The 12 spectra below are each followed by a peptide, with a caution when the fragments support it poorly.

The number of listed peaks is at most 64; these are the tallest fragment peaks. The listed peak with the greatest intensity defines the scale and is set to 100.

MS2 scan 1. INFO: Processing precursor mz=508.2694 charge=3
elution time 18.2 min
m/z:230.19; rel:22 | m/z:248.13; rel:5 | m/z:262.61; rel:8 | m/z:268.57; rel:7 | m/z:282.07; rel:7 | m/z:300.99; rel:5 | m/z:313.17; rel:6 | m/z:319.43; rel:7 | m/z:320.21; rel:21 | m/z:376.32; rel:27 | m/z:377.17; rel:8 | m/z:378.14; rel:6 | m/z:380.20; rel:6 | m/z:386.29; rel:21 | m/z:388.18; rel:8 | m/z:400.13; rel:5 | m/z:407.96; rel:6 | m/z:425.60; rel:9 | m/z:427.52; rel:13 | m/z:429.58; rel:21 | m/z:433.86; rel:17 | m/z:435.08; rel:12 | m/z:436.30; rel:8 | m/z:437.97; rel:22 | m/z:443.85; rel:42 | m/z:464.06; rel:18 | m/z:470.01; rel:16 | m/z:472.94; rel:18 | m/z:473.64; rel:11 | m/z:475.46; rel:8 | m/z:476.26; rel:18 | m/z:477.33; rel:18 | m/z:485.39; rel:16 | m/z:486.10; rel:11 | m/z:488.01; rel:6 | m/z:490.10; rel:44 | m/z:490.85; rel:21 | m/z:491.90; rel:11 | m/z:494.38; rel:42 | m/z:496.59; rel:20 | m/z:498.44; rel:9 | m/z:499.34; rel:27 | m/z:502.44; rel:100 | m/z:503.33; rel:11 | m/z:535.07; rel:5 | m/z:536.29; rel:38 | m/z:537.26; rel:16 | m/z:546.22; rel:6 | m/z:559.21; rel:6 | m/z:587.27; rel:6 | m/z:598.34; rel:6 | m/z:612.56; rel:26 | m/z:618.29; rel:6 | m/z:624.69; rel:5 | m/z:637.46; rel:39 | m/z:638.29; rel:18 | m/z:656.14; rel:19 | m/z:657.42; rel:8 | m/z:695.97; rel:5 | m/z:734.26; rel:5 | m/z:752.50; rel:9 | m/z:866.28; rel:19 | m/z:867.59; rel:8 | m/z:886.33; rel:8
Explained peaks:
mz,ion
282.07,b3-H2O
319.43,y3++
320.21,b4-H2O++
376.32,y1
377.17,y1 isotope
386.29,b5++
433.86,y5++
443.85,b6++
485.39,b7-H2O++
494.38,b7++
502.44,prec-H2O+++
536.29,y2
537.26,y2 isotope
612.56,y6++
637.46,y3
638.29,y3 isotope
656.14,y7++
657.42,b4
752.50,y4
866.28,y5
886.33,b6
Candidates, best first:
1) DPSK(tmt)NDTC(cam)K(tmt) - 99%
Modified residues: a TMT 6/10/11-plex tag on K4, carbamidomethylation on C8 and a TMT 6/10/11-plex tag on K9; Stretches of unproven order: D1-P2

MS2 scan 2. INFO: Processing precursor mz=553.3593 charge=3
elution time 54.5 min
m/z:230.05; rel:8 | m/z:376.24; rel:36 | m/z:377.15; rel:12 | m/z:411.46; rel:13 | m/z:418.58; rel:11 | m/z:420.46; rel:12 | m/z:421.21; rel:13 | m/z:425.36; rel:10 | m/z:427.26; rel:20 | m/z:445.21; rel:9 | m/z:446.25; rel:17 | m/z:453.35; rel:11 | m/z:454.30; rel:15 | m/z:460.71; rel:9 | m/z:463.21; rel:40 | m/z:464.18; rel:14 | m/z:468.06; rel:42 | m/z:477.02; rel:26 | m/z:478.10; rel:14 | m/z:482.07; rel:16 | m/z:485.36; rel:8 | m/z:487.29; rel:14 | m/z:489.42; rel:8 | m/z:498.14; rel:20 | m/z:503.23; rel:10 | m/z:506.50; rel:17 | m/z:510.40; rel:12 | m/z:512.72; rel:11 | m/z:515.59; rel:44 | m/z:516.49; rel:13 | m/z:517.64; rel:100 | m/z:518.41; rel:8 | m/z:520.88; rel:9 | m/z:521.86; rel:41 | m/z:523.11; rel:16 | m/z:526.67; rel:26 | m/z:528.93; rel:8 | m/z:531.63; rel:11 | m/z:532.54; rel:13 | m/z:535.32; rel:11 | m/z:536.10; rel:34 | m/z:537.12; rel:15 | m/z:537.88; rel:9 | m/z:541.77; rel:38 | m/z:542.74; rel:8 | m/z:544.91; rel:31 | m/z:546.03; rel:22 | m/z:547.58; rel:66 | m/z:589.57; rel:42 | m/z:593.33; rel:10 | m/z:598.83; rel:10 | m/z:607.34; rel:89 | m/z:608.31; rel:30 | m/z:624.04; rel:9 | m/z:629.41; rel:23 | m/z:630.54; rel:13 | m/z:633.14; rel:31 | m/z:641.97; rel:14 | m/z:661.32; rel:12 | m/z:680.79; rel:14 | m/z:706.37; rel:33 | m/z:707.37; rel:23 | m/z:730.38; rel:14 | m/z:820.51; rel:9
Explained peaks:
mz,ion
376.24,y1
377.15,y1 isotope
420.46,b6++
446.25,y2-NH3
463.21,y2
464.18,y2 isotope
477.02,b7++
515.59,y8++ or y11+++
547.58,prec-H2O+++
607.34,y4
608.31,y4 isotope
629.41,b4
630.54,b4 isotope
641.97,b11++
706.37,y5
Candidates, best first:
1) IASK(tmt)PIIVGSSK(tmt) - 90%
Modified residues: a TMT 6/10/11-plex tag on K4 and a TMT 6/10/11-plex tag on K12; Stretches of unproven order: I1-K4, P5-I6, G9-S10

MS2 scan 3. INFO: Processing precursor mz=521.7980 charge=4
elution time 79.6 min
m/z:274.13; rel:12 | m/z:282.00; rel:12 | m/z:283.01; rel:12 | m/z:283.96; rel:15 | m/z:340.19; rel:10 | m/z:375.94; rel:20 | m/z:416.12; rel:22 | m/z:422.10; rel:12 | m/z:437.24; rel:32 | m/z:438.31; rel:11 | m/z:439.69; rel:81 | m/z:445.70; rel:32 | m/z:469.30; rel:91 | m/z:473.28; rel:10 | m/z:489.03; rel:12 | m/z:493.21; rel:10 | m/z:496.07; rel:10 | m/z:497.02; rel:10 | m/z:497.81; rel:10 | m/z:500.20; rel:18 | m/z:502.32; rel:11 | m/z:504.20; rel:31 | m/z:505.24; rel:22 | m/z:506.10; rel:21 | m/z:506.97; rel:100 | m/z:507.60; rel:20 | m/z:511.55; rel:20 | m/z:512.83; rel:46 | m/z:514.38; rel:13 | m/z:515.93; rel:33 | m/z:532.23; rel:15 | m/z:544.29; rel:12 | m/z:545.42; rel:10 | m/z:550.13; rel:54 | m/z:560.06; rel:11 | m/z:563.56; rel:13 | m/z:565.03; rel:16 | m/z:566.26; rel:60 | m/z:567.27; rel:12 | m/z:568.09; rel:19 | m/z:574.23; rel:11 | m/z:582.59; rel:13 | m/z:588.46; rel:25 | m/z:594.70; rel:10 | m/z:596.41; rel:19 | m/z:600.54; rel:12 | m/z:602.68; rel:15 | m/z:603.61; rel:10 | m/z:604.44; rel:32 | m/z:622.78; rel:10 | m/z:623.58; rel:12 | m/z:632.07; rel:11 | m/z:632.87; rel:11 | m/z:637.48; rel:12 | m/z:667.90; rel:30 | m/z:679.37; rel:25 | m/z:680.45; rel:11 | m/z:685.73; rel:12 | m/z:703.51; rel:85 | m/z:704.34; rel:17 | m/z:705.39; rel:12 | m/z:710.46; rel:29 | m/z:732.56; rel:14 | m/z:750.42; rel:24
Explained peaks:
mz,ion
274.13,y2
437.24,y3
438.31,y3 isotope
445.70,b10+++ or y8-H2O++
469.30,b11+++
506.97,b12+++
511.55,y9++
550.13,b13+++
566.26,y4
567.27,y4 isotope
604.44,b14+++
667.90,b10++
679.37,y5
680.45,y5 isotope
703.51,b11++
750.42,y6
Candidates, best first:
1) K(tmt)IHTEPQLSAALEYVR - 90%
Modified residues: a TMT 6/10/11-plex tag on K1; Stretches of unproven order: K1-Q7, L8-A10, V15-R16

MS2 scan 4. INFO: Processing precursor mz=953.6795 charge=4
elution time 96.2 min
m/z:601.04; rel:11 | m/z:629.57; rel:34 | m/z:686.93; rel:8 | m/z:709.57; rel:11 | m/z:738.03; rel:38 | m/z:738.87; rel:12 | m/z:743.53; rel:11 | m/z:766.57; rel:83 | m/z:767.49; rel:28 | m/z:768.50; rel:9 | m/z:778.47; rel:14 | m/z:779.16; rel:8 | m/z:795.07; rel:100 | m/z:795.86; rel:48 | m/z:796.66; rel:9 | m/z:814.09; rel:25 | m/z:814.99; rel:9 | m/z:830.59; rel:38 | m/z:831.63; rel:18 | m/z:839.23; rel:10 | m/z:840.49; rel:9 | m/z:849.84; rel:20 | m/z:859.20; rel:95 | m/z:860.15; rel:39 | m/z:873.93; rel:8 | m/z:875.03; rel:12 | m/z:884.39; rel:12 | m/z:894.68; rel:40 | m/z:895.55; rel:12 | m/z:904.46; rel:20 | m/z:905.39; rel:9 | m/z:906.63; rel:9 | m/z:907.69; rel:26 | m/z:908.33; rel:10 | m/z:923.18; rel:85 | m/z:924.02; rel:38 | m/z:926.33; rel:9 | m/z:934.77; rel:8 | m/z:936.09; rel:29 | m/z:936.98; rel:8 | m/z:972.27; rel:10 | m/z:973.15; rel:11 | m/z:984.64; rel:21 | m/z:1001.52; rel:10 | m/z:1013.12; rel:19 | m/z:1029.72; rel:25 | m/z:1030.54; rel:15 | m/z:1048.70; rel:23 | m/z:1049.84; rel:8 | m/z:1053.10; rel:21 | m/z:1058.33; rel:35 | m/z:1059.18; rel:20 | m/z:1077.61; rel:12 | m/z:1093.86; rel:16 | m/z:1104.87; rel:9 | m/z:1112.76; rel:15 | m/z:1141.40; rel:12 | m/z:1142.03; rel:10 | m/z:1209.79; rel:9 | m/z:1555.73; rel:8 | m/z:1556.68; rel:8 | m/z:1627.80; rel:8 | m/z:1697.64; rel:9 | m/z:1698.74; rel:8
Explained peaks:
mz,ion
601.04,y10++
629.57,y3
686.93,y22+++
709.57,y12++
738.03,y13++
766.57,y14++
795.07,y15++
830.59,y16++
859.20,y17++
894.68,y18++
923.18,y19++
934.77,b19++
984.64,b20++
1013.12,b21++
1029.72,y22++
1048.70,b22++
1058.33,y23++
1093.86,y24++
1112.76,b24++
1141.40,b25++
1555.73,b14
1556.68,b14 isotope
1627.80,y34-H2O++
1697.64,b16
Candidates, best first:
1) DFGYGVEEEEEEAAAAGGGVGAGAGGGC(cam)GPGGADSSK(tmt)PR - 90%
Modified residues: carbamidomethylation on C28 and a TMT 6/10/11-plex tag on K37; Stretches of unproven order: D1-A14, C28-G29, P30-S36, K37-R39

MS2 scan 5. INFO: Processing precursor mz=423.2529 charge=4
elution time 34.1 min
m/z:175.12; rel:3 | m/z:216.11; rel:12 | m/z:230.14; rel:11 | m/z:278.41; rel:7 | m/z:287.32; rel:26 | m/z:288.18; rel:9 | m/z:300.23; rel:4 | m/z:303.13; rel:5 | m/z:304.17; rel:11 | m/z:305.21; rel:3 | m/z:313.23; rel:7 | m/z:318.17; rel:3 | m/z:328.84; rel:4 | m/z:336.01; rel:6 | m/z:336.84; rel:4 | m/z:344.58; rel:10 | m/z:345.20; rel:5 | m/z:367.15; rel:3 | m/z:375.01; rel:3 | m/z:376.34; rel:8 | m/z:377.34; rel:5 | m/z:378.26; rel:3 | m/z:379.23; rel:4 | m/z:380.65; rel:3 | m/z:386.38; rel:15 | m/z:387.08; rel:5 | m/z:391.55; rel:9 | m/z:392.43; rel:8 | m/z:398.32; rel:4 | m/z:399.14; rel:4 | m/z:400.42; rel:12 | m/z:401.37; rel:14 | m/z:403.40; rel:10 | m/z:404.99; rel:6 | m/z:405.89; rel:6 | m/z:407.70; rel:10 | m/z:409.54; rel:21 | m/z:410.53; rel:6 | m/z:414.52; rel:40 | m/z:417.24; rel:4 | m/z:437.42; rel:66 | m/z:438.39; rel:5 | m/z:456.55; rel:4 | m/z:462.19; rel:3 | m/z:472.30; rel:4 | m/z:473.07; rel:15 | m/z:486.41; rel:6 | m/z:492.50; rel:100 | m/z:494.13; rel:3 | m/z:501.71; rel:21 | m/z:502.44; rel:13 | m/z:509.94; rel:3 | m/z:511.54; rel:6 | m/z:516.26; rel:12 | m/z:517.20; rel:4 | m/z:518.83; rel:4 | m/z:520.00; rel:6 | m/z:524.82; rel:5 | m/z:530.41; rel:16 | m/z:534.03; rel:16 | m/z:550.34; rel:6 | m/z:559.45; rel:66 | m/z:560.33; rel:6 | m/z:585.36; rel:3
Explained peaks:
mz,ion
175.12,y1
216.11,b2
287.32,b3++
400.42,b5-H2O++
401.37,y3
409.54,b5++
437.42,y5++
492.50,y8+++
501.71,y6++
516.26,y4
517.20,y4 isotope
559.45,y7++
Candidates, best first:
1) TNK(tmt)DEK(tmt)DILR - 99%
Modified residues: a TMT 6/10/11-plex tag on K3 and a TMT 6/10/11-plex tag on K6; Stretches of unproven order: T1-N2

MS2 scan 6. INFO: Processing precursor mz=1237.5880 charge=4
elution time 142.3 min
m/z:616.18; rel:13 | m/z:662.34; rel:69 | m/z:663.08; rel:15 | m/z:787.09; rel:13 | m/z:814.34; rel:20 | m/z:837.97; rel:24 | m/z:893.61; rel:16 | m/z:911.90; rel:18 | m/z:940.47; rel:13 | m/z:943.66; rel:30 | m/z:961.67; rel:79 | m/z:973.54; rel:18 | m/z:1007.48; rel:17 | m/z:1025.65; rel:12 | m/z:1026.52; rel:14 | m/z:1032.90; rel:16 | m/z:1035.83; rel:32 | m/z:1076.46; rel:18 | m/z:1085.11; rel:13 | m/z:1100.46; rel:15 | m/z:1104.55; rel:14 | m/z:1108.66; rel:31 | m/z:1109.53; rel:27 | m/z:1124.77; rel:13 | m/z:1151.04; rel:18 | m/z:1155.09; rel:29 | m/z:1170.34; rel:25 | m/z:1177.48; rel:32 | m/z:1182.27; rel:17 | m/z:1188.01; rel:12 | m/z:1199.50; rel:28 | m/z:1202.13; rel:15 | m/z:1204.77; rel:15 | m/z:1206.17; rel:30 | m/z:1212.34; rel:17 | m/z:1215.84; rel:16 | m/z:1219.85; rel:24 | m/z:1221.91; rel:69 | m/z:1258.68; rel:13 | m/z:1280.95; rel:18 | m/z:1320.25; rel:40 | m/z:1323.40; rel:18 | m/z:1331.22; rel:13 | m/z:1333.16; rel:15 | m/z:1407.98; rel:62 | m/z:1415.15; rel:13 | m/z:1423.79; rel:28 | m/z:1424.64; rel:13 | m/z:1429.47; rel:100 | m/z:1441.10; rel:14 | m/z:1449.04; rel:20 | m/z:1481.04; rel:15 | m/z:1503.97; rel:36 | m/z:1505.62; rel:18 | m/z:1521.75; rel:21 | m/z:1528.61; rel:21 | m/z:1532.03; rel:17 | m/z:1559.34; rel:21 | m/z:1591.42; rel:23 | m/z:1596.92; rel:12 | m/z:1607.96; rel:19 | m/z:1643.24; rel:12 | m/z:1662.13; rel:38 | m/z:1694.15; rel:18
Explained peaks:
mz,ion
662.34,y6
837.97,b13++
961.67,y9
1007.48,b7
1108.66,y10
1109.53,y10 isotope
1423.79,b11
1424.64,b11 isotope
1429.47,b33+++
1449.04,b23++
1521.75,b36+++
1559.34,b37+++
1694.15,y27++
Candidates, best first:
1) (tmt)-FAESTEISELSHNFVM(ox)VNLEDEEEPK(tmt)DEDFSPDGGYIPR isolated at M+1 - 75%
2) (tmt)-FAESTEISELSHNFVM(ox)VN(deam)LEDEEEPK(tmt)DEDFSPDGGYIPR - 5%
A deamidated peptide is hard to tell from a heavier isotope of the unmodified one.

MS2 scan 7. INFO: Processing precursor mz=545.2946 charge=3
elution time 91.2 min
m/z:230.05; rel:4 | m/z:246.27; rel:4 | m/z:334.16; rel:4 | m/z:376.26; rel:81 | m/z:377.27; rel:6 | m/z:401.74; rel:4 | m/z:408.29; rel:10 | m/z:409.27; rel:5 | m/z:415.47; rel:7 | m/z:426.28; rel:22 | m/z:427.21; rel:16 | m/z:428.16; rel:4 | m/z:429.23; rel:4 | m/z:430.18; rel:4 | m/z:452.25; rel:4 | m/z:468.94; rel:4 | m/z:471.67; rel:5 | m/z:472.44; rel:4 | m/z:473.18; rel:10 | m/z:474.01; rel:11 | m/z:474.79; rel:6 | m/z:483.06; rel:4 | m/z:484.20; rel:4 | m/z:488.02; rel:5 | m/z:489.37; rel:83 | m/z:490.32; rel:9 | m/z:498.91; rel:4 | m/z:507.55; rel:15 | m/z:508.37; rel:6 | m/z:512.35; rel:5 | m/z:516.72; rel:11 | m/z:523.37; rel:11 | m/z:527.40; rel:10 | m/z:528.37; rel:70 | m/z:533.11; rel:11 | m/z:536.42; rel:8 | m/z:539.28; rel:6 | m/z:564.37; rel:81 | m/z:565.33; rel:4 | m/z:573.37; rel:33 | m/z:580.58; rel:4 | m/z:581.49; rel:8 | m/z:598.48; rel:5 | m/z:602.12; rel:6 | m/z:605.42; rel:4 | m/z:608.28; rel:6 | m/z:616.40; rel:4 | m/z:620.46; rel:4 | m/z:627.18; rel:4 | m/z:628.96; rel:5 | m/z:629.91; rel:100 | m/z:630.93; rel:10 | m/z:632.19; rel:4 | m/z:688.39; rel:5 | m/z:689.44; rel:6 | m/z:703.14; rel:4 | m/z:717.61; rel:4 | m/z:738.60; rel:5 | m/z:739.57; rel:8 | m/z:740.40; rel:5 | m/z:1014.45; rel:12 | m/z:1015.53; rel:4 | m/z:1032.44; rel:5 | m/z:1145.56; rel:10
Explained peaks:
mz,ion
376.26,y1
377.27,y1 isotope
473.18,b9++
474.01,y7++
489.37,y2
490.32,y2 isotope
516.72,b10++
564.37,b11-H2O++
573.37,b11++
629.91,b12++
688.39,b6
689.44,y4
1014.45,b10-H2O
1015.53,b10-H2O isotope
1032.44,b10
1145.56,b11
Candidates, best first:
1) MEEQGLADASLLK(tmt) - 65%

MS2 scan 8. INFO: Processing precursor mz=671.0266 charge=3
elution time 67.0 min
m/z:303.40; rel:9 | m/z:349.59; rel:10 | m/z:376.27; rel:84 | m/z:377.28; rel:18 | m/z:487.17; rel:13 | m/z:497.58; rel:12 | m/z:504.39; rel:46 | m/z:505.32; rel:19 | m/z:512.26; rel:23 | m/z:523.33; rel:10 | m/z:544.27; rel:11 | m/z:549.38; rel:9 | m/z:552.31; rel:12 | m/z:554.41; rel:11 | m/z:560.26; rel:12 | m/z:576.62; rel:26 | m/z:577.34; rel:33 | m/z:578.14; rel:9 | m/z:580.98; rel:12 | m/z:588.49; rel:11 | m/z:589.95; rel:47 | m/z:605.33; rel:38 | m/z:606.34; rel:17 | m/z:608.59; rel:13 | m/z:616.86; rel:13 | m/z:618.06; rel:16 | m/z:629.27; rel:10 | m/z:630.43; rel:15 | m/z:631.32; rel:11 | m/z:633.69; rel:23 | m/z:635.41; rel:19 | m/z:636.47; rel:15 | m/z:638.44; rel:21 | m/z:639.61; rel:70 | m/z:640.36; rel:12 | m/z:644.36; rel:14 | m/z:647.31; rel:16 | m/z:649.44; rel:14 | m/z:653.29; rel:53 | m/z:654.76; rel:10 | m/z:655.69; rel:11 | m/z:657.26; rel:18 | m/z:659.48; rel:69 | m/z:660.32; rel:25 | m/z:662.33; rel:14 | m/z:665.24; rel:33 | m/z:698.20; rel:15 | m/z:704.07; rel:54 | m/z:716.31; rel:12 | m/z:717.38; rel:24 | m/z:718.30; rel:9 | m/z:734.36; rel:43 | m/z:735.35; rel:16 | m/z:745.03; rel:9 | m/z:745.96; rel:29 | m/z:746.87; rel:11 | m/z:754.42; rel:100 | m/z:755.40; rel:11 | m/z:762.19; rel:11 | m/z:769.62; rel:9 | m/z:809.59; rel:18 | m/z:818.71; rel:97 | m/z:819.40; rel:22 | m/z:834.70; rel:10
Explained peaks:
mz,ion
376.27,y1
377.28,y1 isotope
504.39,y2
505.32,y2 isotope
549.38,b6
554.41,b12++
589.95,b13++
605.33,y3
606.34,y3 isotope
639.61,b14++
665.24,prec-H2O+++
704.07,b15++
734.36,y4
735.35,y4 isotope
754.42,b16++
818.71,b17++
Candidates, best first:
1) VAHGALSDGAIDAVETQK(tmt) - 99%
Modified residues: a TMT 6/10/11-plex tag on K18; Stretches of unproven order: V1-L6, S7-D12

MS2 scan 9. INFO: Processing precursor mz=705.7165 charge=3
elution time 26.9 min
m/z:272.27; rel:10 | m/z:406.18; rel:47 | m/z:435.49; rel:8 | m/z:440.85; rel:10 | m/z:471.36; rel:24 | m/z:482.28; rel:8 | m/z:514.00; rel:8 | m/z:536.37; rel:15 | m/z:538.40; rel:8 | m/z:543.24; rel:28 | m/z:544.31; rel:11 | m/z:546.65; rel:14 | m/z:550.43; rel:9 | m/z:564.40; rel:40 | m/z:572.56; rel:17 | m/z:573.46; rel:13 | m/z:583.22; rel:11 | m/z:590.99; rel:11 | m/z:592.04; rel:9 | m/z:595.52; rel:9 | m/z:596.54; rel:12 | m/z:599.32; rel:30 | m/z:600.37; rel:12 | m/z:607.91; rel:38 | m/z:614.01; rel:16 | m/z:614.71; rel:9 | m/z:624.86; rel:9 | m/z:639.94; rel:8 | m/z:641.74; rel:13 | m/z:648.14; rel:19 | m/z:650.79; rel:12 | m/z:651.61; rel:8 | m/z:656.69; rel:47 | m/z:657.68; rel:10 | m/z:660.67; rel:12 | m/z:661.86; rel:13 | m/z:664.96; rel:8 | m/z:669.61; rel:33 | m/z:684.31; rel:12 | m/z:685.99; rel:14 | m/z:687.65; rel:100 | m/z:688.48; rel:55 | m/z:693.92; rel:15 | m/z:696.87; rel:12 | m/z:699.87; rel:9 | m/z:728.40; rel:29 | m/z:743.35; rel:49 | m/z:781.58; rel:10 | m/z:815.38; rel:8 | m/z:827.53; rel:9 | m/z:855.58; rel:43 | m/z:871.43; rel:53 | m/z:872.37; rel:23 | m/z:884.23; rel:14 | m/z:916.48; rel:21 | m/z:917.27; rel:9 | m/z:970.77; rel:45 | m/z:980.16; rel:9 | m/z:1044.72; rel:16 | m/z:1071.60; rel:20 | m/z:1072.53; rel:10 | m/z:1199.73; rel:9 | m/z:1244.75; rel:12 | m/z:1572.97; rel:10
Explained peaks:
mz,ion
272.27,y5++
406.18,y4
471.36,b2
536.37,y10++
543.24,y5
544.31,y5 isotope
564.40,b8-H2O++
599.32,b3
614.01,b9-H2O++
650.79,y12++
699.87,prec-H2O+++
728.40,b4
743.35,y7
815.38,b5
855.58,b13++
871.43,y8
872.37,y8 isotope
884.23,b14++
916.48,b6
970.77,b16++
1044.72,b7
1071.60,y10
1072.53,y10 isotope
1199.73,y11
1244.75,b9
1572.97,b12
Candidates, best first:
1) K(tmt)LQESTQTVQSLHGSSR - 98%
Modified residues: a TMT 6/10/11-plex tag on K1; Stretches of unproven order: K1-L2, T8-V9, S11-L12

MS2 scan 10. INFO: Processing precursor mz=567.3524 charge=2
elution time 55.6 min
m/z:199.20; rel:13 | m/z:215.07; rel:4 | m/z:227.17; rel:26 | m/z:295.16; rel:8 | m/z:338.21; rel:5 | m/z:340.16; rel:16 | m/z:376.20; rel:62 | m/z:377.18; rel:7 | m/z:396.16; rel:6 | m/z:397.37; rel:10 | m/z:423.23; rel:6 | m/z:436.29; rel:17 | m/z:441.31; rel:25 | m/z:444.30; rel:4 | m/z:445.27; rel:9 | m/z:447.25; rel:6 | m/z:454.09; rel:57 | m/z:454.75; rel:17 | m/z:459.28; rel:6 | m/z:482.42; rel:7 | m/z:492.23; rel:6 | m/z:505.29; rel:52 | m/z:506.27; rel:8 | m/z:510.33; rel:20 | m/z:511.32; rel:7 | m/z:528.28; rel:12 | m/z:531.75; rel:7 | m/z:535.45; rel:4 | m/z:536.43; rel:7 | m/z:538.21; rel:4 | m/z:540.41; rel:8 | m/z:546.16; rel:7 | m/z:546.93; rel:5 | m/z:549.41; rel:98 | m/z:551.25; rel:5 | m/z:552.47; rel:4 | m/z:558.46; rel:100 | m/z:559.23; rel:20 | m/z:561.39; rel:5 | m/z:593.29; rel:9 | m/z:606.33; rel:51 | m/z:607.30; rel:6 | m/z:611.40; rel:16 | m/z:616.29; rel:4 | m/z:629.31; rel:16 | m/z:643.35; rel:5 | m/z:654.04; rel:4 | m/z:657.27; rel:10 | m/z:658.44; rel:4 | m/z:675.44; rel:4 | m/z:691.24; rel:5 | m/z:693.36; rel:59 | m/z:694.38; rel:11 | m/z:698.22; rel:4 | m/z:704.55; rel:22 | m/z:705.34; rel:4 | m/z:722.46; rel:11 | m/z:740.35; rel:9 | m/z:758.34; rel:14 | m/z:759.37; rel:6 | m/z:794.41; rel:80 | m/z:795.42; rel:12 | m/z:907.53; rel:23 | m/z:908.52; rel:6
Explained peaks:
mz,ion
199.20,a2
227.17,b2
340.16,b3
376.20,y1
377.18,y1 isotope
423.23,b4-H2O
441.31,b4
445.27,y6-H2O++
454.09,y6++
505.29,y2
506.27,y2 isotope
510.33,b5-H2O
511.32,b5-H2O isotope
528.28,b5
558.46,prec-H2O++
606.33,y3
607.30,y3 isotope
611.40,b6-H2O
629.31,b6
675.44,y4-H2O
693.36,y4
694.38,y4 isotope
740.35,b7-H2O
758.34,b7
759.37,b7 isotope
794.41,y5
795.42,y5 isotope
907.53,y6
908.52,y6 isotope
Candidates, best first:
1) LLLTSTEK(tmt) - 99%
Modified residues: a TMT 6/10/11-plex tag on K8; Stretches of unproven order: none

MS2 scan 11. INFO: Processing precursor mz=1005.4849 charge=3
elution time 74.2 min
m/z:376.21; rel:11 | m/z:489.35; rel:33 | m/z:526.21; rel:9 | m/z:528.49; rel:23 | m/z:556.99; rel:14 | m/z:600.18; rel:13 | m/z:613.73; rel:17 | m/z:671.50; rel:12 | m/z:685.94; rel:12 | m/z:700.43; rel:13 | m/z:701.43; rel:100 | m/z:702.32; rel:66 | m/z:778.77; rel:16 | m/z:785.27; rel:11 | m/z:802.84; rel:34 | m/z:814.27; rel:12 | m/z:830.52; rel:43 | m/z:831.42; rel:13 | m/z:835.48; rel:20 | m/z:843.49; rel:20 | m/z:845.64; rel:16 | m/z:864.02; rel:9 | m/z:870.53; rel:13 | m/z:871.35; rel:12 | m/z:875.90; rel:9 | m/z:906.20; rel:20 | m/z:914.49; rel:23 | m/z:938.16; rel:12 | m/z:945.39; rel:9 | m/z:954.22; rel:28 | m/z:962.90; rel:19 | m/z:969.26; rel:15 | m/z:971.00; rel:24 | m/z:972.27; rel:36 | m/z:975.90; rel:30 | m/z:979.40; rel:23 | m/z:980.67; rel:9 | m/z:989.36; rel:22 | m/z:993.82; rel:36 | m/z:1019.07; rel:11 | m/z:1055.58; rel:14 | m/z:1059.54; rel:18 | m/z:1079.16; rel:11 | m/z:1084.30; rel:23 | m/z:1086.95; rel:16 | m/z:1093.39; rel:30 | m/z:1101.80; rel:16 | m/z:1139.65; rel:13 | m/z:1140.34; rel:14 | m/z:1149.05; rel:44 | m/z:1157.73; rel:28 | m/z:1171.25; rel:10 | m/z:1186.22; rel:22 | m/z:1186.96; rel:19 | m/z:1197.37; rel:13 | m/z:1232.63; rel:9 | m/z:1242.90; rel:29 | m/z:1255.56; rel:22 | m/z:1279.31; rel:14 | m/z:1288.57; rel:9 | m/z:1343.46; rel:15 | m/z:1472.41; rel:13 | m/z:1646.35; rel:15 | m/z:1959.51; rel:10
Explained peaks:
mz,ion
376.21,y1
489.35,y2
528.49,y8++
556.99,y9++
613.73,y11++
685.94,y13++
701.43,y4
830.52,y5
831.42,y5 isotope
835.48,y18++
843.49,b6
864.02,y19++
914.49,b20-H2O++
980.67,b22++
1055.58,y8
1059.54,b8
1086.95,y24++
1093.39,b25++
1157.73,b26++
1288.57,b11
Candidates, best first:
1) (tmt)-ELQDGAESN(deam)GGGGGGGAGSGGGPGAEPDLK(tmt) - 95%
Modified residues: a TMT 6/10/11-plex tag on the N-terminus, deamidation on N9 and a TMT 6/10/11-plex tag on K30; Stretches of unproven order: E1-A6, E7-S8, N9-G11, G13-A17, G18-S19, P23-A25, P27-D28

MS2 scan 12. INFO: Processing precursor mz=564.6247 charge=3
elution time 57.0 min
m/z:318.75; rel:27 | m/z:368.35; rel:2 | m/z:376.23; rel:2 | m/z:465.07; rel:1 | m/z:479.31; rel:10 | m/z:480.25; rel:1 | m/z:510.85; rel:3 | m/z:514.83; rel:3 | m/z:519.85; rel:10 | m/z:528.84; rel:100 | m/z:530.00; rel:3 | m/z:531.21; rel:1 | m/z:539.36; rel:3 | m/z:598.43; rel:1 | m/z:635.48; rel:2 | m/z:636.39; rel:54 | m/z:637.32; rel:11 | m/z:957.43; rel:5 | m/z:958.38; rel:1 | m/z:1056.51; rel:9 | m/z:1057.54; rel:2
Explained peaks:
mz,ion
318.75,y3++
376.23,y1
479.31,b9++
519.85,b10-H2O++
528.84,b10++
539.36,y2
636.39,y3
637.32,y3 isotope
957.43,b9
958.38,b9 isotope
1056.51,b10
1057.54,b10 isotope
Candidates, best first:
1) DHQSSPYAAVPYK(tmt) - 90%
Modified residues: a TMT 6/10/11-plex tag on K13; Stretches of unproven order: D1-A9

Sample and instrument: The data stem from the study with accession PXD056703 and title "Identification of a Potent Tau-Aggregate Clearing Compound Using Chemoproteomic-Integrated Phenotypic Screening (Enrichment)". The origin of the sample is Homo sapiens. Proteins were proteolysed with trypsin. Spectra were acquired by CID fragmentation; the instrument was Orbitrap Fusion Lumos. The fragment scans are low resolution (about ±0.5 m/z).